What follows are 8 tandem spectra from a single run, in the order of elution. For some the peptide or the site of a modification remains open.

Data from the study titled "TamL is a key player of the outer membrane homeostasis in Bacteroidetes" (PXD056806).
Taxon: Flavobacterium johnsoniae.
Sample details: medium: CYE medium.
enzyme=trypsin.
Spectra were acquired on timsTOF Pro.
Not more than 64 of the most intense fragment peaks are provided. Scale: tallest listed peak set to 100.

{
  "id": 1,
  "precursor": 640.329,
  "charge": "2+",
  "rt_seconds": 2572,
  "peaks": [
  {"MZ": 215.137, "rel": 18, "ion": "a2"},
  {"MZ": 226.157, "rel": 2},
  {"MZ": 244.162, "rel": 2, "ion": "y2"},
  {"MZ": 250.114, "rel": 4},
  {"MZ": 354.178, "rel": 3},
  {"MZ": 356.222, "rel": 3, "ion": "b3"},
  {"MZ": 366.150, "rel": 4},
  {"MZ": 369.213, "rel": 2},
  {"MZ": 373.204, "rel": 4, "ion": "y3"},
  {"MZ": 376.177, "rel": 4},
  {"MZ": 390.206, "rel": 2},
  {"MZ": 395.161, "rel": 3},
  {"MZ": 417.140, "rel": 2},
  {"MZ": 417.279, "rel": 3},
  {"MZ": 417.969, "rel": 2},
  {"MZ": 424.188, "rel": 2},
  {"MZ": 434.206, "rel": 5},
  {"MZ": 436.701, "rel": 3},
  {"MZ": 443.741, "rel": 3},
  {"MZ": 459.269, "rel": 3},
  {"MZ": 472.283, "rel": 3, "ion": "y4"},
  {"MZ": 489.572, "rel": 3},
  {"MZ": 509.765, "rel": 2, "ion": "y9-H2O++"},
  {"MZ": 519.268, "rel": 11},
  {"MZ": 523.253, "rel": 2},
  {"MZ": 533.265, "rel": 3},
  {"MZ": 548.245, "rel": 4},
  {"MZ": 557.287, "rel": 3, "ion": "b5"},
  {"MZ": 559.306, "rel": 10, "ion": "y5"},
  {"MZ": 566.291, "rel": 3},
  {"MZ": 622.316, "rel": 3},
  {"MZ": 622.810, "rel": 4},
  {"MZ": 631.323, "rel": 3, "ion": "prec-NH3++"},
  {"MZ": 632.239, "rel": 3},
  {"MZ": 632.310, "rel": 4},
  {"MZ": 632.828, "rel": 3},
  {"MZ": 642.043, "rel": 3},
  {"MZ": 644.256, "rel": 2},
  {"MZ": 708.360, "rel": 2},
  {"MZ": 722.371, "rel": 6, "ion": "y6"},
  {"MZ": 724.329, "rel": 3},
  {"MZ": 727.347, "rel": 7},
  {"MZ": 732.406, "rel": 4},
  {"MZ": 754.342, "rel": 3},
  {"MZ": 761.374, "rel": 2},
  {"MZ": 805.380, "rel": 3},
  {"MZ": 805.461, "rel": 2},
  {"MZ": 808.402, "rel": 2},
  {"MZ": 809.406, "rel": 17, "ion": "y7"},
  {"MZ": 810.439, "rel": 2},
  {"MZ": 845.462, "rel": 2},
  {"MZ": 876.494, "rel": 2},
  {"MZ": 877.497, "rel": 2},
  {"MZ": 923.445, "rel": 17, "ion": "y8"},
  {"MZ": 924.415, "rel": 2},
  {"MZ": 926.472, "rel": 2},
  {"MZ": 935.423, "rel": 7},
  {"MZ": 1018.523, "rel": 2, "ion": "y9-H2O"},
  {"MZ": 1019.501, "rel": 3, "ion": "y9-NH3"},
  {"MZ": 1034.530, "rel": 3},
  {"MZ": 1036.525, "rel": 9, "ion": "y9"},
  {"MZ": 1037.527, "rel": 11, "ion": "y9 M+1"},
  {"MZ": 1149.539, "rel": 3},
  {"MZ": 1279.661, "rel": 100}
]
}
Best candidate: EILNSYSVEPK with an M+1 precursor
Est. probability: 90%
Calculated mass: 1277.6503 Da | Taxon: Flavobacterium johnsoniae

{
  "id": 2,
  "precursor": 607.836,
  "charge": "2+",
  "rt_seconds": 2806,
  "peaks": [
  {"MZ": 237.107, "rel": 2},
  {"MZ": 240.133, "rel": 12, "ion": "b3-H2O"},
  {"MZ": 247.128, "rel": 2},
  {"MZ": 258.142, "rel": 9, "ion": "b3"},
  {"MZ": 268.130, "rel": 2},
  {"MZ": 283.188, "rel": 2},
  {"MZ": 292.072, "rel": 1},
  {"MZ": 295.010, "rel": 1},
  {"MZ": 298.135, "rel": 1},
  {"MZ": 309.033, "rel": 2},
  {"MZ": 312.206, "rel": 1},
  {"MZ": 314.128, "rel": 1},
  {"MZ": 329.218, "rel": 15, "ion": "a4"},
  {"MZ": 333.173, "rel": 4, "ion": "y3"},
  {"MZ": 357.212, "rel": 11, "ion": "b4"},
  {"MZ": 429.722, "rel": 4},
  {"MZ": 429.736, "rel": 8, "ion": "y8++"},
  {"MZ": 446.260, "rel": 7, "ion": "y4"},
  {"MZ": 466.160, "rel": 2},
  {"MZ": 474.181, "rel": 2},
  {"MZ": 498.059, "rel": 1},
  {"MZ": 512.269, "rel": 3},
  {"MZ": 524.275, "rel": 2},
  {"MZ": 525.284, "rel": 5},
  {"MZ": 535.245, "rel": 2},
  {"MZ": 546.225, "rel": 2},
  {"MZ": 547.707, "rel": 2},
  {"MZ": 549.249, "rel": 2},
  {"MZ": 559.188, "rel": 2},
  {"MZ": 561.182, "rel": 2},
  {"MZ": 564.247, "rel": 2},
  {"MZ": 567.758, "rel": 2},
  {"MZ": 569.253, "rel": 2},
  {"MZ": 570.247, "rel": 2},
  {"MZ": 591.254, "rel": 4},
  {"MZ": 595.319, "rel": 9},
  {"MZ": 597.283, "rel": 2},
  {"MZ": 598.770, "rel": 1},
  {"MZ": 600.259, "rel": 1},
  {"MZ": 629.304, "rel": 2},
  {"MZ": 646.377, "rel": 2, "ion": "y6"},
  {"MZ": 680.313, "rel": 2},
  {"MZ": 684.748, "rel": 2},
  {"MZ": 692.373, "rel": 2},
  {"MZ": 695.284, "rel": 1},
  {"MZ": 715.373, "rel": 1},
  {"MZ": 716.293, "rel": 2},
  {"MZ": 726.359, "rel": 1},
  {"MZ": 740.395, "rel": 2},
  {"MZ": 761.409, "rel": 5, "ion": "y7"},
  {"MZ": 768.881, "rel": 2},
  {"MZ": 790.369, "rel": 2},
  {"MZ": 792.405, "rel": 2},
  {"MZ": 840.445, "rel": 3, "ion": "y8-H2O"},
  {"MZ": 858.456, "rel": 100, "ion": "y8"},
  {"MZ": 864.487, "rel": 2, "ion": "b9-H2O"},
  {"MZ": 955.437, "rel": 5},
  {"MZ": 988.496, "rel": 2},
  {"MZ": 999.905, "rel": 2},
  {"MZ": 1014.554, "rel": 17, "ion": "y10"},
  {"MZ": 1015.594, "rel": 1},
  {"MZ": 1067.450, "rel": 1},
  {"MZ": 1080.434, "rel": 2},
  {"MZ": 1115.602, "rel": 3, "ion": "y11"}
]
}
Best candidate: VTGVPDTVLGEK
Est. probability: 99%
Calculated mass: 1213.6554 Da | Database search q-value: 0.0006

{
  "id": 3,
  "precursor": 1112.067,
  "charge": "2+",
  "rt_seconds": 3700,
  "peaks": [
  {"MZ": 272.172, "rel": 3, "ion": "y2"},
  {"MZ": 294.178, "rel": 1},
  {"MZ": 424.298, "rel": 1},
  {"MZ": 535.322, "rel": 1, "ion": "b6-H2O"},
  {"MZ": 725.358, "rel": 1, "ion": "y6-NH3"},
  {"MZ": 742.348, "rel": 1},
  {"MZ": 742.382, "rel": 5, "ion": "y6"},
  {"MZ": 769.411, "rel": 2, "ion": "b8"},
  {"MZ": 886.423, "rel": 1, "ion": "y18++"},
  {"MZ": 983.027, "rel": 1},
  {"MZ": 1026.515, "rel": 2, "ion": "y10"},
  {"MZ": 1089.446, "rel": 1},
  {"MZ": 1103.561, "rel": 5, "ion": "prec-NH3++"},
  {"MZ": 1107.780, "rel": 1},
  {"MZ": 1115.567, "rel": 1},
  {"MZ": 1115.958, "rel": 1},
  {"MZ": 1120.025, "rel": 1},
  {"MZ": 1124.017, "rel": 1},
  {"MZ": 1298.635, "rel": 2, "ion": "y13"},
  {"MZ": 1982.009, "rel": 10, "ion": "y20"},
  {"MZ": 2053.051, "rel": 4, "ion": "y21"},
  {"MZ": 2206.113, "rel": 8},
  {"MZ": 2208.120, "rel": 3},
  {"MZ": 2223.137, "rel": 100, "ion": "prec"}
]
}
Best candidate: GIAPLTTDGVNASAGGVQINDPR
Est. probability: 90%
Calculated mass: 2222.1291 Da | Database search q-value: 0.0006 | Taxon: Flavobacterium johnsoniae

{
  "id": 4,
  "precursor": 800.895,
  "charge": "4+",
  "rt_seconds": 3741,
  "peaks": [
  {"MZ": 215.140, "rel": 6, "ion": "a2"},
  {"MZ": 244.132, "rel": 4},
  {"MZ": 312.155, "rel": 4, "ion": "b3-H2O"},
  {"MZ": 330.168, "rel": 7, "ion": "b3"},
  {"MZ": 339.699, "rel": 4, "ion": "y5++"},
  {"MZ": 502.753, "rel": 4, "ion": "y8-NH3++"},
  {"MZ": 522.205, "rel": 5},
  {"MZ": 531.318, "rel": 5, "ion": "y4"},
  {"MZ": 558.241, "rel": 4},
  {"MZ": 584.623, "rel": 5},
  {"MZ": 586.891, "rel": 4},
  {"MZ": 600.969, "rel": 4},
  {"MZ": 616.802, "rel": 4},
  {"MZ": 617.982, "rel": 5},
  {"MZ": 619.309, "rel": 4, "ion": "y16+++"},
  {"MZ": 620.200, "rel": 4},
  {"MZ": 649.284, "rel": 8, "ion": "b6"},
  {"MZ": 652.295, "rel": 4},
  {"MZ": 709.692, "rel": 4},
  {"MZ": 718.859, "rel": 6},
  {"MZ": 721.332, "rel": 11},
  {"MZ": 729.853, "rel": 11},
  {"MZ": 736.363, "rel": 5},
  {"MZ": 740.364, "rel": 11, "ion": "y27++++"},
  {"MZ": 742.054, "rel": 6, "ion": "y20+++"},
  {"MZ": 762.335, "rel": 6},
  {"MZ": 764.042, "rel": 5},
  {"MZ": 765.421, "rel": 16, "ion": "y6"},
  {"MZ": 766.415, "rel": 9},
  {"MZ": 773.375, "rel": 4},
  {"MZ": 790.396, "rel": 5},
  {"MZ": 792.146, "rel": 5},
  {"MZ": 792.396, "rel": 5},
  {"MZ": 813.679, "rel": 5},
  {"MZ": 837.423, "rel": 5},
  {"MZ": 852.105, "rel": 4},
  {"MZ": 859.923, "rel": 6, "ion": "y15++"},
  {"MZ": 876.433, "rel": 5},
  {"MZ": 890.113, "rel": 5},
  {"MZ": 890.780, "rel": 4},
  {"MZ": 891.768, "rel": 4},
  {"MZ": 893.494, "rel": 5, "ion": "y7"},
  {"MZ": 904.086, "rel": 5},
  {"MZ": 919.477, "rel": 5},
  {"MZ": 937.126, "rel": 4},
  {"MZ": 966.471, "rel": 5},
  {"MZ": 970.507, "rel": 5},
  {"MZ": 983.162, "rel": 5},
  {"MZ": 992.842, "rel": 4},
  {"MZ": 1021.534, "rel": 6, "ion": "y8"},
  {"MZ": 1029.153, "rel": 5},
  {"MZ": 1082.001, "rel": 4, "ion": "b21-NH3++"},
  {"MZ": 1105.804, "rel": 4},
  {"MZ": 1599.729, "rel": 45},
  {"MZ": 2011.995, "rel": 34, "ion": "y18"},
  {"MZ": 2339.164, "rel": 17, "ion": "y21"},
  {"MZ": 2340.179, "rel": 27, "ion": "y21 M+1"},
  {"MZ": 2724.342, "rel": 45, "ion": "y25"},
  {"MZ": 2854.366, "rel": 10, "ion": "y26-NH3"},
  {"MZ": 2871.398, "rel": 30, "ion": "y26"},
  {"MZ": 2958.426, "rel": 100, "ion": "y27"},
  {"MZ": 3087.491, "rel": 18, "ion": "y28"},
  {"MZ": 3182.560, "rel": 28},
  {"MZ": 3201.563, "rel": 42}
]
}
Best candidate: LESFGDNVDVLGVHHSTGDVTQQSFDIKR
Est. probability: 99%
Calculated mass: 3199.5534 Da | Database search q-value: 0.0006 | Taxon: Flavobacterium johnsoniae

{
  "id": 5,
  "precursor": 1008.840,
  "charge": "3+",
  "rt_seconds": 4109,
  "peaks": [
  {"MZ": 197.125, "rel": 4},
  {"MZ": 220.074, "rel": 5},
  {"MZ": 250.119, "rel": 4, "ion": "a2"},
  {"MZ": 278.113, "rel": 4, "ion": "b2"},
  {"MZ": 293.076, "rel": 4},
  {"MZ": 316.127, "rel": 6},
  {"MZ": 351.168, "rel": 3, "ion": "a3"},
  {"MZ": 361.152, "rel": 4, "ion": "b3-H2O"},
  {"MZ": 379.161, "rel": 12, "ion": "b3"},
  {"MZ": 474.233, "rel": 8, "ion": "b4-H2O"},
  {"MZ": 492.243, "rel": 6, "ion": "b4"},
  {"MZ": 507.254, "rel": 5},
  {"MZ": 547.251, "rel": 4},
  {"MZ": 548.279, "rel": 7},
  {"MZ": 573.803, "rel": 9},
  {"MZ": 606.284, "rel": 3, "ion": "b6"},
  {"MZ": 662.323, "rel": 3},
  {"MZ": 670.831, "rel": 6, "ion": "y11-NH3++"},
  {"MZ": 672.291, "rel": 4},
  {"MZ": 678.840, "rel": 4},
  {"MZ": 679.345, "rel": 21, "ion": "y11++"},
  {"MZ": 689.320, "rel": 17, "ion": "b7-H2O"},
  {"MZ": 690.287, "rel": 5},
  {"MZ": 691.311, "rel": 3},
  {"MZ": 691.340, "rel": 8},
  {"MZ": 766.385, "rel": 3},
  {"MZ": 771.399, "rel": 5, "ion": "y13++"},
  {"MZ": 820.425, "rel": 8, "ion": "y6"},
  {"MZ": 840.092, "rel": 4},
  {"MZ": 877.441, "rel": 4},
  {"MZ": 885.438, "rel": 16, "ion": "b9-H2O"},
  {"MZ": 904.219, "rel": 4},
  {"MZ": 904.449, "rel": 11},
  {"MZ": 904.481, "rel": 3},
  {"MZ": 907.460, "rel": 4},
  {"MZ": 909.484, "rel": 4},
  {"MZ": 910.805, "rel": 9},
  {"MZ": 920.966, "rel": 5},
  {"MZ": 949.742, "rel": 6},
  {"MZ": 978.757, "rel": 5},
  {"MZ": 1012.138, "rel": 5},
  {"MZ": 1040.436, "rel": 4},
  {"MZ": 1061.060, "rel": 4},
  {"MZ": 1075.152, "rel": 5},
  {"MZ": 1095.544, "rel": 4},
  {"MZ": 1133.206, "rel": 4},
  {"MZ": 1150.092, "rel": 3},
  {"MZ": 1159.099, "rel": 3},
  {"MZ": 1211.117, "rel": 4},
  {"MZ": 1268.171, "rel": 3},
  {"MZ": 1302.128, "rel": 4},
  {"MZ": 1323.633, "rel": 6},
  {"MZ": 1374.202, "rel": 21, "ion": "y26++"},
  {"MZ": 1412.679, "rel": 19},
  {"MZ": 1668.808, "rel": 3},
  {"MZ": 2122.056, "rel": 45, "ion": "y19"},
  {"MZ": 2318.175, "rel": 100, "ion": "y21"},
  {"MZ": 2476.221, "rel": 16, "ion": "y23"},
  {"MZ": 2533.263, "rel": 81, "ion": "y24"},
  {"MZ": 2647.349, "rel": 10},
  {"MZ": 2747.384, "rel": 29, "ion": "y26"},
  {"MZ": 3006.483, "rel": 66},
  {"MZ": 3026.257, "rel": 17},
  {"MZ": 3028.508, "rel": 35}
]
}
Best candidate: NYTIGGTPVPGQSPNAIPN[Deamidated]PDLKWEETK
Est. probability: 45%
Other possibilities: NYTIGGTPVPGQSPN[Deamidated]AIPNPDLKWEETK (20%); NYTIGGTPVPGQ[Deamidated]SPNAIPNPDLKWEETK (10%); something unlisted (25%)

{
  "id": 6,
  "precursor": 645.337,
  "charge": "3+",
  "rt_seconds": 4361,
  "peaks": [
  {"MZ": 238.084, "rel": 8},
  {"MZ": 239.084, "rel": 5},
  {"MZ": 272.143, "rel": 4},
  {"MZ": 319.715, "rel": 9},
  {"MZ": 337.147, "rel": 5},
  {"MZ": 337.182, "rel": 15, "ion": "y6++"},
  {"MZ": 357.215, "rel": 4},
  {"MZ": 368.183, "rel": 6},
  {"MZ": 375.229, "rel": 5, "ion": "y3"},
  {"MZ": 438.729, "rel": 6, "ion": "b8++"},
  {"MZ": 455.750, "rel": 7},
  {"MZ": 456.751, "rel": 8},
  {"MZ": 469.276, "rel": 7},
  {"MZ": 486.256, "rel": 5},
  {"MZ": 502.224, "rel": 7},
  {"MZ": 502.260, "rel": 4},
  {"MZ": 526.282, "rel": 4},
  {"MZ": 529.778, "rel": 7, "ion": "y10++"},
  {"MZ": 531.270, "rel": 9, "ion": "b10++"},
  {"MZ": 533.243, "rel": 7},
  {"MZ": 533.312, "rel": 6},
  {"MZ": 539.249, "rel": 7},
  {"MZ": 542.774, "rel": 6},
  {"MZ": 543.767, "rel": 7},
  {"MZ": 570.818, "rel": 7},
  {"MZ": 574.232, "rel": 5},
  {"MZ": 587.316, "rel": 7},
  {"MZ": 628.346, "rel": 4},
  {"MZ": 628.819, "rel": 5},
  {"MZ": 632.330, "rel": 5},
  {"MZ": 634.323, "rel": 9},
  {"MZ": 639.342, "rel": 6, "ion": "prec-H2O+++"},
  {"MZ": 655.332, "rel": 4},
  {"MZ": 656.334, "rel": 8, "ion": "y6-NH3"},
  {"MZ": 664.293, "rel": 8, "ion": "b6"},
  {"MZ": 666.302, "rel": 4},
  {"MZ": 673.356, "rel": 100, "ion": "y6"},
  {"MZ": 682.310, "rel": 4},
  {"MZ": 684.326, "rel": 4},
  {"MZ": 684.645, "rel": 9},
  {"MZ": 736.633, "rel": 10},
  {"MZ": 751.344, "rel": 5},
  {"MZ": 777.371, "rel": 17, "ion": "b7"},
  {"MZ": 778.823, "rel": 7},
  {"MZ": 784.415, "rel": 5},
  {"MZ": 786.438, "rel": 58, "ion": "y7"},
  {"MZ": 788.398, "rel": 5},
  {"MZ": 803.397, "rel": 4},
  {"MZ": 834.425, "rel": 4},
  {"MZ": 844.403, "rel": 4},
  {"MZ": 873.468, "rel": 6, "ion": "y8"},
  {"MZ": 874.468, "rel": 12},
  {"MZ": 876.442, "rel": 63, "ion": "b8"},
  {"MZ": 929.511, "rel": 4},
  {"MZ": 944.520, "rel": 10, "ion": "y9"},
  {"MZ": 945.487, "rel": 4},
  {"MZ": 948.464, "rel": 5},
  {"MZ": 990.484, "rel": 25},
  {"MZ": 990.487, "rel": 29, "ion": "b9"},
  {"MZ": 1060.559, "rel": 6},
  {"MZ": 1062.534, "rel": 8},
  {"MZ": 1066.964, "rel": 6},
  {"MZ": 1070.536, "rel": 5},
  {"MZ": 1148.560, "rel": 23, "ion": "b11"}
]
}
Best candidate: KGSFEDIVNASINTT[Dehydrated]LSR
Est. probability: 20%
Other possibilities: KGSFEDIVNASINT[Dehydrated]TLSR (15%); KGSFEDIVNASINTTLS[Dehydrated]R (5%); something unlisted (60%)

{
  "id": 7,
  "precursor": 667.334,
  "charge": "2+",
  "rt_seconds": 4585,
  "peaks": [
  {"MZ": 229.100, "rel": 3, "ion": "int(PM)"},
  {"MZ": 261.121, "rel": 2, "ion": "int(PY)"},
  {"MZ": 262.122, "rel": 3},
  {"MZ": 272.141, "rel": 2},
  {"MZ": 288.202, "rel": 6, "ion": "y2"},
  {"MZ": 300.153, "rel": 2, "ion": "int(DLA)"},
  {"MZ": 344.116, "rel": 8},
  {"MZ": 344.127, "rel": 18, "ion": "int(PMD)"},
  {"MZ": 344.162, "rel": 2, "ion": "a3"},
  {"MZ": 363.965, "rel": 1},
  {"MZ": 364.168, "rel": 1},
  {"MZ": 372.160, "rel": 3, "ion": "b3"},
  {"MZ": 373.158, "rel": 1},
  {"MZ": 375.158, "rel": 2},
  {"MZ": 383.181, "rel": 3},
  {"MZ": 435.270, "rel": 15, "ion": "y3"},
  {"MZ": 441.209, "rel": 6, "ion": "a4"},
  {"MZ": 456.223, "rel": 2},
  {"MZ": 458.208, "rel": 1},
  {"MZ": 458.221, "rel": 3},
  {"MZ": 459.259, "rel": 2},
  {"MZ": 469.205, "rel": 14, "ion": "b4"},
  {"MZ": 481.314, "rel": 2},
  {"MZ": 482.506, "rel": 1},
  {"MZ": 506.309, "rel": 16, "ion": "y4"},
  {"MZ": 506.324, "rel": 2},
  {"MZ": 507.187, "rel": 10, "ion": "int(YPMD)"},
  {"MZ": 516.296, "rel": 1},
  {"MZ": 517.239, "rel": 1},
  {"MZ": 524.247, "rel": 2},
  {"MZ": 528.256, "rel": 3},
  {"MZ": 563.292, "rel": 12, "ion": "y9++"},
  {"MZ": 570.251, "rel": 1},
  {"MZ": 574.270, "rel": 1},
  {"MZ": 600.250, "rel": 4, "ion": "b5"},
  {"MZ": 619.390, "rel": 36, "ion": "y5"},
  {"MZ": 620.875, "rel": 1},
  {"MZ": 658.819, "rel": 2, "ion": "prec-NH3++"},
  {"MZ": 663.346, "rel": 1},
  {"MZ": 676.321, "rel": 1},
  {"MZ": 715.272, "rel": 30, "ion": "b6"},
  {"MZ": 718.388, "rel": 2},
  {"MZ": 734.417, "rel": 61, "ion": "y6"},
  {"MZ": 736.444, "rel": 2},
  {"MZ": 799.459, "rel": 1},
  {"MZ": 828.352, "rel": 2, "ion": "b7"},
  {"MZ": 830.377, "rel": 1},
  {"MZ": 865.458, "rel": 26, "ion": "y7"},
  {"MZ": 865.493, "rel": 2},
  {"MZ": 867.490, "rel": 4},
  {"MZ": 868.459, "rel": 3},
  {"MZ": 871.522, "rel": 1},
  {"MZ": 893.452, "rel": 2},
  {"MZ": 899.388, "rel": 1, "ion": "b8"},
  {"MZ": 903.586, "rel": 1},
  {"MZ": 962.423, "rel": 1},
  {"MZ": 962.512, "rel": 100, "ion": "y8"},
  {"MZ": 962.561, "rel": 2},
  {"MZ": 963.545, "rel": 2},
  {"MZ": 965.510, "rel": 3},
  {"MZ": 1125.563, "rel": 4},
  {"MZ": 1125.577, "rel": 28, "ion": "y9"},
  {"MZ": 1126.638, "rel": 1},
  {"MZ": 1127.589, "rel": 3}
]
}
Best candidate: [Glu->pyro-Glu]-EPYPMDLAFLR
Est. probability: 75%
Other possibilities: something unlisted (25%)

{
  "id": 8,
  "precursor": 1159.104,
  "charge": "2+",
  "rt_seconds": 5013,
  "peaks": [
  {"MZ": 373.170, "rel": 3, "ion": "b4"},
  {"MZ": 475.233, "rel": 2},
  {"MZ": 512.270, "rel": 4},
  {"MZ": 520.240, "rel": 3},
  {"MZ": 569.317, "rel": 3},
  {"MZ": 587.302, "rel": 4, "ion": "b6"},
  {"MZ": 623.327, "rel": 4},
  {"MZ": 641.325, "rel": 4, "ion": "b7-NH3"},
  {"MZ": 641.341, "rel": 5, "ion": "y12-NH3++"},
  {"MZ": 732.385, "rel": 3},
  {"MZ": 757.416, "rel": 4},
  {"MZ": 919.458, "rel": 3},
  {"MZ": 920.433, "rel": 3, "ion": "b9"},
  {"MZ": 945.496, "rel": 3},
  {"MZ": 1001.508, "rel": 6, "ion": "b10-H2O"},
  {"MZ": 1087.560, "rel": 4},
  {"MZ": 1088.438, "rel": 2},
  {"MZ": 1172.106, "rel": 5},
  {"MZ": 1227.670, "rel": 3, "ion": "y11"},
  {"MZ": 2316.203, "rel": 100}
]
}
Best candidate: SVGQ[Deamidated]ITAFDVAPAVVMFLGEHK
Est. probability: 55%
Other possibilities: something unlisted (45%)